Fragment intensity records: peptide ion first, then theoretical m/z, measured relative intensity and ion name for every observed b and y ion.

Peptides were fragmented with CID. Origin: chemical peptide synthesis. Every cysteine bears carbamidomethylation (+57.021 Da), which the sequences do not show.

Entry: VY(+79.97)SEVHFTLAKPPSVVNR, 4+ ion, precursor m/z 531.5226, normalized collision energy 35
175.119 / 20 = y1
244.153 / 20 = y4^2
289.162 / 40 = y2
323.194 / 20 = y9^3
336.195 / 50 = y6^2
343.105 / 200 = b2
360.889 / 30 = y10^3
384.722 / 999 = y7^2
388.230 / 60 = y3
394.572 / 10 = y11^3
398.157 / 529 = b6^2
430.137 / 70 = b3
443.594 / 40 = y12^3
448.769 / 40 = y8^2
452.551 / 80 = b11^3
471.691 / 230 = b7^2
484.288 / 70 = y9^2
484.902 / 320 = b12^3
487.299 / 210 = y4
489.281 / 170 = y13^3
517.253 / 110 = b13^3
522.215 / 699 = b8^2
540.830 / 120 = y10^2
546.264 / 10 = b14^3
559.180 / 190 = b4
574.331 / 100 = y5
578.757 / 40 = b9^2
591.354 / 549 = y11^2
594.328 / 519 = y16^3
612.310 / 20 = b16^3
614.276 / 20 = b10^2
650.324 / 20 = b17^3
658.248 / 120 = b5
664.888 / 579 = y12^2
671.383 / 220 = y6
675.338 / 450 = y17^3
678.323 / 60 = b11^2
733.417 / 60 = y13^2
768.436 / 340 = y7
782.952 / 10 = y14^2
795.307 / 120 = b6
818.892 / 50 = b14^2
847.473 / 30 = y15^2
868.426 / 20 = b15^2
896.531 / 20 = y8
1156.507 / 10 = b9
1227.545 / 70 = b10

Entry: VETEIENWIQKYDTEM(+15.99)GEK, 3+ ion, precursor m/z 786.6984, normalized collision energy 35
229.118 / 30 = b2
330.166 / 20 = b3
333.177 / 10 = y3
459.209 / 40 = b4
480.212 / 30 = y4
558.747 / 110 = y9^2
572.293 / 60 = b5
609.255 / 40 = y5
622.777 / 60 = y10^2
679.319 / 90 = y11^2
685.851 / 70 = b11^2
701.335 / 50 = b6
710.303 / 190 = y6
767.383 / 30 = b12^2
772.359 / 170 = y12^2
815.378 / 40 = b7
824.896 / 60 = b13^2
825.329 / 340 = y7
829.380 / 120 = y13^2
875.420 / 50 = b14^2
893.901 / 340 = y14^2
939.941 / 20 = b15^2
950.443 / 230 = y15^2
988.393 / 50 = y8
1001.457 / 40 = b8
1013.459 / 50 = b16^2
1014.965 / 100 = y16^2
1041.970 / 20 = b17^2
1065.488 / 999 = y17^2
1106.491 / 120 = b18^2
1114.542 / 40 = b9
1116.488 / 20 = y9
1130.010 / 70 = y18^2
1242.600 / 50 = b10
1244.546 / 10 = y10
1370.695 / 10 = b11

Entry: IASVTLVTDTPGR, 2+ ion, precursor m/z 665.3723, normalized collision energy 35
232.140 / 10 = y2
272.160 / 30 = b3
329.193 / 410 = y3
371.229 / 50 = b4
429.738 / 10 = y8^2
430.241 / 400 = y4
472.277 / 80 = b5
480.261 / 40 = y9^2
529.796 / 30 = y10^2
545.268 / 480 = y5
573.312 / 60 = y11^2
585.361 / 240 = b6
608.830 / 30 = y12^2
646.315 / 859 = y6
684.429 / 180 = b7
745.384 / 999 = y7
785.477 / 90 = b8
858.468 / 370 = y8
900.504 / 230 = b9
959.516 / 539 = y9
1001.551 / 350 = b10
1058.584 / 50 = y10
1145.616 / 130 = y11
1155.626 / 20 = b12

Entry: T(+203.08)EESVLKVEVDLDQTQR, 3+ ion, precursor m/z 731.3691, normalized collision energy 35
266.646 / 20 = y4^2
303.178 / 240 = y2
324.159 / 30 = y5^2
380.701 / 60 = y6^2
404.225 / 120 = y3
434.177 / 20 = b2
438.215 / 100 = y7^2
487.749 / 150 = y8^2
495.753 / 20 = b7^2
532.284 / 210 = y4
545.287 / 50 = b8^2
552.270 / 80 = y9^2
563.220 / 40 = b3
601.804 / 300 = y10^2
609.809 / 90 = b9^2
647.311 / 330 = y5
650.252 / 60 = b4
659.343 / 460 = b10^2
665.852 / 200 = y11^2
716.856 / 280 = b11^2
722.394 / 999 = y12^2
749.320 / 10 = b5
760.395 / 220 = y6
771.928 / 80 = y13^2
773.398 / 60 = b12^2
815.444 / 200 = y14^2
830.912 / 100 = b13^2
875.422 / 150 = y7
879.965 / 539 = y15^2
894.941 / 80 = b14^2
944.487 / 30 = y16^2
945.465 / 270 = b15^2
974.490 / 370 = y8
990.499 / 70 = b7
1009.494 / 70 = b16^2
1089.567 / 20 = b8
1103.533 / 40 = y9
1202.601 / 40 = y10
1218.610 / 60 = b9
1317.678 / 20 = b10

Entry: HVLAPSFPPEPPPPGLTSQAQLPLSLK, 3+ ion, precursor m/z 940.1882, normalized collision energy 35
347.229 / 20 = y3
421.256 / 30 = b4
425.235 / 10 = b8^2
473.761 / 10 = b9^2
518.309 / 20 = b5
557.366 / 120 = y5
586.809 / 10 = b11^2
605.341 / 20 = b6
635.335 / 30 = b12^2
649.888 / 30 = y12^2
670.450 / 50 = y6
678.398 / 20 = y13^2
683.861 / 10 = b13^2
732.388 / 20 = b14^2
752.409 / 220 = b7
760.898 / 30 = b15^2
775.451 / 70 = y15^2
798.508 / 70 = y7
817.440 / 50 = b16^2
823.977 / 70 = y16^2
849.462 / 60 = b8
867.964 / 50 = b17^2
869.545 / 90 = y8
872.504 / 999 = y17^2
911.480 / 120 = b18^2
946.515 / 10 = b9
975.510 / 60 = b19^2
985.552 / 40 = y19^2
997.604 / 40 = y9
1011.028 / 70 = b20^2
1034.078 / 480 = y20^2
1075.057 / 70 = b21^2
1075.557 / 519 = b10
1084.636 / 50 = y10
1107.612 / 40 = y21^2
1131.599 / 300 = b22^2
1151.128 / 60 = y22^2
1172.610 / 140 = b11
1180.126 / 10 = b23^2
1185.684 / 50 = y11
1199.654 / 160 = y23^2
1235.173 / 20 = y24^2
1236.668 / 80 = b24^2
1269.663 / 10 = b12
1280.184 / 40 = b25^2
1291.715 / 20 = y25^2
1298.768 / 20 = y12
1336.726 / 60 = b26^2
1355.789 / 20 = y13
1366.715 / 10 = b13
1452.842 / 30 = y14
1549.895 / 40 = y15
1646.948 / 10 = y16
1744.000 / 20 = y17

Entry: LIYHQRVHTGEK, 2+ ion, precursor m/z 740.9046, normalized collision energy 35
227.175 / 20 = b2
276.155 / 10 = y2
333.177 / 100 = y3
390.239 / 20 = b3
434.225 / 260 = y4
524.296 / 130 = b8^2
527.298 / 70 = b4
546.289 / 250 = y9^2
571.283 / 170 = y5
574.820 / 40 = b9^2
603.331 / 100 = b10^2
627.821 / 599 = y10^2
655.356 / 110 = b5
667.852 / 999 = b11^2
670.352 / 80 = y6
684.363 / 80 = y11^2
811.457 / 160 = b6
826.453 / 190 = y7
910.526 / 270 = b7
954.512 / 210 = y8
1047.585 / 420 = b8
1091.570 / 110 = y9
1148.632 / 40 = b9
1205.654 / 30 = b10
1254.634 / 70 = y10
1334.696 / 20 = b11

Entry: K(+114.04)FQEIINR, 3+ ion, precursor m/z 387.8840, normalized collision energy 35
175.119 / 20 = y1
201.627 / 80 = y3^2
258.169 / 110 = y4^2
259.640 / 30 = b3^2
289.162 / 220 = y2
322.690 / 20 = y5^2
324.161 / 110 = b4^2
380.703 / 470 = b5^2
402.246 / 999 = y3
437.245 / 130 = b6^2
494.267 / 10 = b7^2
515.330 / 130 = y4
518.272 / 70 = b3
644.373 / 60 = y5
647.315 / 280 = b4
760.399 / 70 = b5

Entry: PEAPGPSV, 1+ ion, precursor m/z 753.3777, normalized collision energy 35
298.140 / 10 = b3
302.171 / 200 = y3
359.193 / 70 = y4
452.214 / 50 = b5
456.245 / 999 = y5
527.282 / 470 = y6
636.299 / 80 = b7